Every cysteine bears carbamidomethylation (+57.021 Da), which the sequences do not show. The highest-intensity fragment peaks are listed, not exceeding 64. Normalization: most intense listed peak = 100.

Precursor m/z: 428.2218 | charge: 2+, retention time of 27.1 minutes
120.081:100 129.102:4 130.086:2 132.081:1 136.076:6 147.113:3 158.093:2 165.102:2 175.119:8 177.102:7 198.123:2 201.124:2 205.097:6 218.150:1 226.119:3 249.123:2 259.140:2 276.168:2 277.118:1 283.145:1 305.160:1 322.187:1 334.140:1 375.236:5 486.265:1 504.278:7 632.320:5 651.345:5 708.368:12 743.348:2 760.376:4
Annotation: {"y1": 175.119, "y2": 276.168, "y3": 375.236, "y4": 504.278, "y5": 651.345, "y6": 708.368, "b2": 205.097, "y1-NH3": 158.093, "y2-NH3": 259.140, "y4-H2O": 486.265, "a2": 177.102, "VT internal": 201.124, "FE-CO internal": 249.123, "FE internal": 277.118, "GFE internal": 334.140, "F immonium": 120.081}
Suggested sequence: FGFEVTR [0.99]
Formula: C40H58N10O11; Precursor mass error: +0.5 ppm; Explained intensity: 81%; Bonds covered: 6 of 6; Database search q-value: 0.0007; Order not fixed by the main ion series: none

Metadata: enzyme=trypsin. MS/MS on Q Exactive HF, fragmentation by HCD.